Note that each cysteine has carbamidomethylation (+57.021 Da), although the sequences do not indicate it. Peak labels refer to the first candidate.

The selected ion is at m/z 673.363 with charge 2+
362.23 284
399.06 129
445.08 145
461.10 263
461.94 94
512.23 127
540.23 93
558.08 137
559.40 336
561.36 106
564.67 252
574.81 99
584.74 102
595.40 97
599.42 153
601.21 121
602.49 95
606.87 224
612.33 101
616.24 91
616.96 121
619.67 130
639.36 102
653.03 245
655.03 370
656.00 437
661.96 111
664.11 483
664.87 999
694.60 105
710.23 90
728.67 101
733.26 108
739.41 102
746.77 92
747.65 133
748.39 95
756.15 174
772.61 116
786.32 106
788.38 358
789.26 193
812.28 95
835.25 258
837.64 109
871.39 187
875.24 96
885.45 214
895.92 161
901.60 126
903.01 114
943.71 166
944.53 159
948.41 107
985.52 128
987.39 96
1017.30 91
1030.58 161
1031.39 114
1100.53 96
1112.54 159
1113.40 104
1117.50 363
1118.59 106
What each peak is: y(4) = 362.23, y(5) = 461.10, y(8) = 788.38, y(9) = 901.60, y(10) = 1030.58, y(11) = 1117.50, y(11)^2 = 559.40, b(4) = 445.08, b(5) = 558.08, b(7) = 786.32, b(8) = 885.45, b(11) = 1112.54, b(5)-18 = 540.23, prec-18^2 = 664.11, y(5) M+1 = 461.94, y(8) M+1 = 789.26, y(10) M+1 = 1031.39, b(11) M+1 = 1113.40, y(11) M+1 = 1118.59
Proposed peptide: VESEILDVVGASK
Conf.: confident, 99%
Runners-up: none close
Mods: none
Monoisotopic mass: 1344.7137 Da
Matched intensity: 35%
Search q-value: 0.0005
Observed mass: 1344.711 Da
Order taken from the database: V1-E2, L6-D7, G10-A11, S12-K13

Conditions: Protease for the digest: trypsin. Fragment ions were generated by CID. Fragments were measured at unit resolution, so match them within 0.5 m/z.